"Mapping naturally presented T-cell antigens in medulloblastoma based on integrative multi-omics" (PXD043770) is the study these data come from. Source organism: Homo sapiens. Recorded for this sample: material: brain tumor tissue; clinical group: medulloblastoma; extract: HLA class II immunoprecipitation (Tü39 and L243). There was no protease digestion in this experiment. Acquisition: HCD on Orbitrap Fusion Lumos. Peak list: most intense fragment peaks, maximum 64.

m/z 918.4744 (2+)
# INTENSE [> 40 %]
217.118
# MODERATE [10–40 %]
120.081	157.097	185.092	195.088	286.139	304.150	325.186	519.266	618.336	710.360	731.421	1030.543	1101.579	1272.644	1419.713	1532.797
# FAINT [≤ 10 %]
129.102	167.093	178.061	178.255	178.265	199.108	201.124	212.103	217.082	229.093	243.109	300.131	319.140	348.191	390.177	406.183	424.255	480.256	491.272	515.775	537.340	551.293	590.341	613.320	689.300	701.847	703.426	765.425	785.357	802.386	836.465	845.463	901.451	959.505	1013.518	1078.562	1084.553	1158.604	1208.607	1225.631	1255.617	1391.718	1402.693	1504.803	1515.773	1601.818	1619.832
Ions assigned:
* 217.118 = y2
* 304.150 = y3
* 195.088 = b2
* 406.183 = b4
* 519.266 = b5
* 618.336 = b6
* 731.421 = b7
* 845.463 = b8
* 959.505 = b9
* 480.256 = b9++
* 1030.543 = b10
* 515.775 = b10++
* 1101.579 = b11
* 551.293 = b11++
* 1158.604 = b12
* 1272.644 = b13
* 1419.713 = b14
* 710.360 = b14++
* 1532.797 = b15
* 1619.832 = b16
* 199.108 = y2-H2O
* 286.139 = y3-H2O
* 1013.518 = b10-NH3
* 1084.553 = b11-NH3
* 1255.617 = b13-NH3
* 1402.693 = b14-NH3
* 701.847 = b14-NH3++
* 1515.773 = b15-NH3
* 1601.818 = b16-H2O
* 167.093 = a2
* 491.272 = a5
* 590.341 = a6
* 703.426 = a7
* 1391.718 = a14
* 1504.803 = a15
* 157.097 = int(SP-CO)
* 185.092 = int(SP)
* 201.124 = int(IS)
* 212.103 = int(PN)
* 229.093 = int(NN)
* 243.109 = int(AGN)
* 300.131 = int(NNA)
* 319.140 = int(GNF)
* 325.186 = int(PNI)
* 348.191 = int(FIS)
* 390.177 = int(AGNF)
* 424.255 = int(PNIV)
* 537.340 = int(PNIVI)
* 120.081 = Imm-F
Sequence: GHPNIVINNAAGNFISPT, confident
PTMs: none
Chemical formula: C81H126N24O25
Monoisotopic mass: 1834.9326 Da
Explained intensity: 89%
Backbone bonds with an ion: 14 of 17
Protein's organism: Homo sapiens
Precursor neutral mass: 1834.934 Da